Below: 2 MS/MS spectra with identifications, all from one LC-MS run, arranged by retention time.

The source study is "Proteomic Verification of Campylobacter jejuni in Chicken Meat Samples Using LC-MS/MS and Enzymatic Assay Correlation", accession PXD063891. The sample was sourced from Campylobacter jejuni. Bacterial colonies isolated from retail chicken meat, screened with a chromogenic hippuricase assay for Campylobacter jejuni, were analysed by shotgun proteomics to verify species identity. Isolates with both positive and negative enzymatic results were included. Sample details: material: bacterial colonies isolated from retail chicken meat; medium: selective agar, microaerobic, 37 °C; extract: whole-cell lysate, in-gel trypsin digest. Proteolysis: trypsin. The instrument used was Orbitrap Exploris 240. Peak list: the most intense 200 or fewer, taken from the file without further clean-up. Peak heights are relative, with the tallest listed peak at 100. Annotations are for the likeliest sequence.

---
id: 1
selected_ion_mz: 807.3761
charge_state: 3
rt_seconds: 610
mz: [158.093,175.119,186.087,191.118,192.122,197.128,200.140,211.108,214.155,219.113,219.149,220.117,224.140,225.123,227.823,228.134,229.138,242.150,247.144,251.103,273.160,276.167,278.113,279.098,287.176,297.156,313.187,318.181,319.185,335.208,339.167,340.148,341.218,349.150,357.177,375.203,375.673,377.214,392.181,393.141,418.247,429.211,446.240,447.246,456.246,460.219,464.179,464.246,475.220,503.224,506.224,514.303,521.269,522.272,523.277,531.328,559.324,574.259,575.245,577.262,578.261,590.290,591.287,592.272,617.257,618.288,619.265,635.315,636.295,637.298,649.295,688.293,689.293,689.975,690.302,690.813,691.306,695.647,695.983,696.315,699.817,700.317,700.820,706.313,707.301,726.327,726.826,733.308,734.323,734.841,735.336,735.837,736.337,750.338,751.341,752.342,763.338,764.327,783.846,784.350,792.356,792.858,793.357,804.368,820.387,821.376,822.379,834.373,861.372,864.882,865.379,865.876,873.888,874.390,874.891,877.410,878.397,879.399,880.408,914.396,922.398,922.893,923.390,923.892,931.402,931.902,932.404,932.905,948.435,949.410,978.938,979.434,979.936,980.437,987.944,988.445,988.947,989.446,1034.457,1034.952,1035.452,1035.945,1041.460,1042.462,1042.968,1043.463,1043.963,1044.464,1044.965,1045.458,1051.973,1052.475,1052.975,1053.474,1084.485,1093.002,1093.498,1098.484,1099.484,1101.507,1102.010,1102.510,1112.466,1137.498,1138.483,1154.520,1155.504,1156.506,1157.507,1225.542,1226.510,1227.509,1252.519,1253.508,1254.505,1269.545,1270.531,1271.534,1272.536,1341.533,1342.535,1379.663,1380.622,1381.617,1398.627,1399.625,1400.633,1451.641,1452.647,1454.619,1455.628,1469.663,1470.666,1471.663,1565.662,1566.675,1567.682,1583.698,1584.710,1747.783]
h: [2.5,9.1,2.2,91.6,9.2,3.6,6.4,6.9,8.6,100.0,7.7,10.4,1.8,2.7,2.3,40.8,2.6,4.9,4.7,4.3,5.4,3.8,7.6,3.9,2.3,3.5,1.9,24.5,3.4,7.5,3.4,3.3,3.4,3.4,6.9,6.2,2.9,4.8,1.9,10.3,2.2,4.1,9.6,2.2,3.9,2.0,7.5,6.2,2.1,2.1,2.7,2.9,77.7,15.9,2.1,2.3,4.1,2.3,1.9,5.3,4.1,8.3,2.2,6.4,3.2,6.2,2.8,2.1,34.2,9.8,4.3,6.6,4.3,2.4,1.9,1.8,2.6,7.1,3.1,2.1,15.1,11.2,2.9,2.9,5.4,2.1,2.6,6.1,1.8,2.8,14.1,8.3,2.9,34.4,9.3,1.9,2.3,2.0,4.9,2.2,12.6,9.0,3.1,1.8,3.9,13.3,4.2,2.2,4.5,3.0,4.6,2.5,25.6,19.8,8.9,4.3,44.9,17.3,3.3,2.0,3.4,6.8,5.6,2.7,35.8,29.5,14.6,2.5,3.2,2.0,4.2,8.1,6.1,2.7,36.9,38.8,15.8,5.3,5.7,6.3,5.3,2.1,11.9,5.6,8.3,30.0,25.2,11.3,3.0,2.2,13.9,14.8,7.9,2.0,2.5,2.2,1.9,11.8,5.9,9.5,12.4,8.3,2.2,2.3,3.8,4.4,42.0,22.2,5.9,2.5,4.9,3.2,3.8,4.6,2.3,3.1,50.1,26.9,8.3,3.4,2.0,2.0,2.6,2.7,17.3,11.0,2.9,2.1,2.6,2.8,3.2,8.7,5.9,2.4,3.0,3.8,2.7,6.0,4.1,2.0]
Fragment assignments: 175.119 (y1 +R), 276.167 (y2 +T), 377.214 (y3 +T), 464.246 (y4 +S), 521.269 (y5 +G), 636.295 (y6 +N(+0.98)), 750.338 (y7 +N), 375.673 (y7 2+), 821.376 (y8 +A), 878.397 (y9 +G), 1041.460 (y10 +Y), 1098.484 (y11 +G), 1155.504 (y12 +G), 1270.531 (y13 +D), 1398.627 (y14 +K), 699.817 (y14 2+), 1469.663 (y15 +A), 735.336 (y15 2+), 1583.698 (y16 +N), 792.356 (y16 2+), 873.888 (y17 2+ +Y), 931.402 (y18 2+ +D), 987.944 (y19 2+ +L), 1051.973 (y20 2+ +Q), 1101.507 (y21 2+ +V), 219.113 (b2 +AF), 318.181 (b3 +V), 446.240 (b4 +Q), 559.324 (b5 +L), 1379.663 (b13), 978.938 (b19 2+), 158.093 (y1-NH3), 618.288 (y6-H2O), 619.265 (y6-NH3), 733.308 (y7-NH3), 861.372 (y9-NH3), 1137.498 (y12-H2O), 1138.483 (y12-NH3), 1252.519 (y13-H2O), 1253.508 (y13-NH3), 1380.622 (y14-H2O), 690.813 (y14-H2O 2+), 691.306 (y14-NH3 2+), 1451.641 (y15-H2O), 1452.647 (y15-NH3), 726.327 (y15-H2O 2+), 726.826 (y15-NH3 2+), 1566.675 (y16-NH3), 783.846 (y16-NH3 2+), 864.882 (y17-H2O 2+), 865.379 (y17-NH3 2+), 922.398 (y18-H2O 2+), 922.893 (y18-NH3 2+), 979.434 (y19-NH3 2+), 1042.968 (y20-H2O 2+), 1043.463 (y20-NH3 2+), 1093.002 (y21-NH3 2+), 429.211 (b4-NH3), 820.387 (b7-NH3), 191.118 (a2), 418.247 (a4), 531.328 (a5), 186.087 (internal NA), 200.140 (internal AK), 214.155 (internal QL-CO), 219.149 (internal FV-CO), 228.134 (internal VQ), 242.150 (internal QL), 247.144 (internal FV), 251.103 (internal DY-CO), 278.113 (internal YN), 279.098 (internal DY), 341.218 (internal VQL), 349.150 (internal YNA), 357.177 (internal QLD), 375.203 (internal FVQ), 392.181 (internal LDY), 393.141 (internal DYN), 456.246 (internal VQLD), 464.179 (internal DYNA), 506.224 (internal LDYN), 192.122 (a2 isotope), 220.117 (b2 isotope), 229.138 (internal VQ isotope), 319.185 (b3 isotope), 447.246 (b4 isotope), 522.272 (y5 isotope), 523.277 (y5 2nd isotope), 637.298 (y6 isotope), 700.317 (y14 2+ isotope), 700.820 (y14 2+ 2nd isotope), 735.837 (y15 2+ isotope), 736.337 (y15 2+ 2nd isotope), 751.341 (y7 isotope), 752.342 (y7 2nd isotope), 784.350 (y16-NH3 2+ isotope), 792.858 (y16 2+ isotope), 793.357 (y16 2+ 2nd isotope), 822.379 (y8 isotope), 865.876 (y17-NH3 2+ isotope), 874.390 (y17 2+ isotope), 874.891 (y17 2+ 2nd isotope), 879.399 (y9 isotope), 880.408 (y9 2nd isotope), 923.390 (y18-NH3 2+ isotope), 923.892 (y18-NH3 2+ 2nd isotope), 931.902 (y18 2+ isotope), 932.404 (y18 2+ 2nd isotope), 932.905 (y18 2+ 3rd isotope), 979.936 (y19-NH3 2+ isotope), 980.437 (y19-NH3 2+ 2nd isotope), 988.445 (y19 2+ isotope), 988.947 (y19 2+ 2nd isotope), 989.446 (y19 2+ 3rd isotope), 1042.462 (y10 isotope), 1043.963 (y20-NH3 2+ isotope), 1044.464 (y20-NH3 2+ 2nd isotope), 1044.965 (y20-NH3 2+ 3rd isotope), 1052.475 (y20 2+ isotope), 1052.975 (y20 2+ 2nd isotope), 1053.474 (y20 2+ 3rd isotope), 1093.498 (y21-NH3 2+ isotope), 1099.484 (y11 isotope), 1102.010 (y21 2+ isotope), 1102.510 (y21 2+ 2nd isotope), 1156.506 (y12 isotope), 1157.507 (y12 2nd isotope), 1254.505 (y13-NH3 isotope), 1271.534 (y13 isotope), 1272.536 (y13 2nd isotope), 1381.617 (y14-H2O isotope), 1399.625 (y14 isotope), 1400.633 (y14 2nd isotope), 1470.666 (y15 isotope), 1471.663 (y15 2nd isotope), 1567.682 (y16-NH3 isotope), 1584.710 (y16 isotope)
Likeliest peptide: AFVQLDYNAKDGGYGANN(+0.98)GSTTR [high]
Stretches of unproven order: A1-F2

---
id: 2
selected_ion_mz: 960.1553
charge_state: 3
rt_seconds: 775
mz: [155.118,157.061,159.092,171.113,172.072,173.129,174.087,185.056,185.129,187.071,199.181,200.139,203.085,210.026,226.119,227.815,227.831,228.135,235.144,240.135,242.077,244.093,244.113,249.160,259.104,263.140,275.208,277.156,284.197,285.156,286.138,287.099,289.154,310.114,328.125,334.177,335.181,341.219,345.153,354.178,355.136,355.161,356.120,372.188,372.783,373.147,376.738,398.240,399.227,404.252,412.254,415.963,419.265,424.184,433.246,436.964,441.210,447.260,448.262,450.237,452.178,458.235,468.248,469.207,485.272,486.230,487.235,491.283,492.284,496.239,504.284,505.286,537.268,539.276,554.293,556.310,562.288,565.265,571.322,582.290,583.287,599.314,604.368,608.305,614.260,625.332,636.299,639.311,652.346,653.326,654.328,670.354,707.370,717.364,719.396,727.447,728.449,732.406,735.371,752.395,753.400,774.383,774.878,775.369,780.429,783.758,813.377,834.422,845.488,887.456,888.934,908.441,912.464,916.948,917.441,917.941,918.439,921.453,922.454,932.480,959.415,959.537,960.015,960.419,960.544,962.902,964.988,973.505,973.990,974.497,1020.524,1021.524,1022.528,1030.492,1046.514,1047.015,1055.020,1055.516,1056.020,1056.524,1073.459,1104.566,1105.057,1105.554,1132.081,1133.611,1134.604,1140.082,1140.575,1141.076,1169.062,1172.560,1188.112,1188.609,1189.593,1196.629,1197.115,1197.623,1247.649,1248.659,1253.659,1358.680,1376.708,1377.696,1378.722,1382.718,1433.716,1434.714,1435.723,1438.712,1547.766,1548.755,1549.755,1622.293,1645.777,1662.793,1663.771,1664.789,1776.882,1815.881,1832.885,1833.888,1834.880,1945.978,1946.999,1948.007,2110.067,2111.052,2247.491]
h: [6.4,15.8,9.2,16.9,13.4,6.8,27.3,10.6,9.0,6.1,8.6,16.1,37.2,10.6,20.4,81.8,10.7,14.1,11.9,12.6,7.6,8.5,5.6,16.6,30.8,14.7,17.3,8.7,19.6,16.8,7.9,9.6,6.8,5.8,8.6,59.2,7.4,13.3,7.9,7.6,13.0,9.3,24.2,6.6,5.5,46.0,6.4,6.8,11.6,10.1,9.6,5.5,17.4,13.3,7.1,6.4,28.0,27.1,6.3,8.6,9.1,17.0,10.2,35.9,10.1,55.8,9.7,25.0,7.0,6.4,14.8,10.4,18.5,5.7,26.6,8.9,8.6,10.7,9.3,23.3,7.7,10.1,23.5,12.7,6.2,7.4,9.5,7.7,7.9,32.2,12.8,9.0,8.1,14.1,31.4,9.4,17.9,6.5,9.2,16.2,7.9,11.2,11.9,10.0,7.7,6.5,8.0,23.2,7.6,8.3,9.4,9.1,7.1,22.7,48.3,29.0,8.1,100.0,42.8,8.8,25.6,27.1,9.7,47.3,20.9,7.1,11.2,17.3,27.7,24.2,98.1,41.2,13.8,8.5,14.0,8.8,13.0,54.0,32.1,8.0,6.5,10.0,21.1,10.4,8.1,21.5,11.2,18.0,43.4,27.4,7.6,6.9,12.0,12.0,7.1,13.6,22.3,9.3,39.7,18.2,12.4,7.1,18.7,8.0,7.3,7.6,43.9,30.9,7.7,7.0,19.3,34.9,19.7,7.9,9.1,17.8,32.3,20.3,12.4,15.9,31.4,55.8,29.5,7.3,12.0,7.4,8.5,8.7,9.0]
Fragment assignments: 275.208 (y2 +KK), 404.252 (y3 +E), 491.283 (y4 +S), 604.368 (y5 +L), 719.396 (y6 +D), 834.422 (y7 +D), 921.453 (y8 +S), 1020.524 (y9 +V), 1133.611 (y10 +I), 1247.649 (y11 +N), 1376.708 (y12 +E), 1433.716 (y13 +G), 717.364 (y13 2+), 1548.755 (y14 +N(+0.98)), 774.878 (y14 2+), 1663.771 (y15 +D), 1776.882 (y16 +L), 888.934 (y16 2+), 1833.888 (y17 +G), 917.441 (y17 2+), 973.990 (y18 2+ +I), 1055.516 (y19 2+ +Y), 1105.057 (y20 2+ +V), 1140.575 (y21 2+ +A), 1197.115 (y22 2+ +L), 1253.659 (y23 2+ +L), 1382.718 (y26 2+ +SGN), 259.104 (b3 +NSG), 373.147 (b4 +N), 486.230 (b5 +L), 599.314 (b6 +L), 670.354 (b7 +A), 932.480 (b9 +VY), 1358.680 (y12-H2O), 1645.777 (y15-H2O), 1815.881 (y17-H2O), 908.441 (y17-H2O 2+), 964.988 (y18-H2O 2+), 1046.514 (y19-H2O 2+), 1188.112 (y22-H2O 2+), 185.056 (b2-NH3), 242.077 (b3-NH3), 355.136 (b4-H2O), 356.120 (b4-NH3), 469.207 (b5-NH3), 582.290 (b6-NH3), 652.346 (b7-H2O), 653.326 (b7-NH3), 752.395 (b8-NH3), 174.087 (a2), 345.153 (a4), 458.235 (a5), 571.322 (a6), 171.113 (internal AV), 172.072 (internal GN), 185.129 (internal LA), 187.071 (internal GE), 200.139 (internal NL-CO), 228.135 (internal NL), 235.144 (internal VY-CO), 244.093 (internal EN), 249.160 (internal YI-CO), 263.140 (internal VY), 277.156 (internal YI), 284.197 (internal LAV), 285.156 (internal GNL), 286.138 (internal GLD), 334.177 (internal AVY), 341.219 (internal NLL), 372.188 (internal SGNL), 398.240 (internal GNLL), 399.227 (internal IGLD), 412.254 (internal NLLA), 433.246 (internal VYIG), 447.260 (internal LAVY), 335.181 (internal AVY isotope), 448.262 (internal LAVY isotope), 487.235 (b5 isotope), 492.284 (y4 isotope), 654.328 (b7-NH3 isotope), 753.400 (b8-NH3 isotope), 917.941 (y17 2+ isotope), 918.439 (y17 2+ 2nd isotope), 922.454 (y8 isotope), 974.497 (y18 2+ isotope), 1021.524 (y9 isotope), 1022.528 (y9 2nd isotope), 1047.015 (y19-H2O 2+ isotope), 1056.020 (y19 2+ isotope), 1056.524 (y19 2+ 2nd isotope), 1105.554 (y20 2+ isotope), 1134.604 (y10 isotope), 1141.076 (y21 2+ isotope), 1188.609 (y22-H2O 2+ isotope), 1197.623 (y22 2+ isotope), 1248.659 (y11 isotope), 1434.714 (y13 isotope), 1435.723 (y13 2nd isotope), 1549.755 (y14 isotope), 1834.880 (y17 isotope)
Likeliest peptide: NSGNLLAVYIGLDN(+0.98)GENIVSDDLSEKK [fairly high]
Stretches of unproven order: S2-G3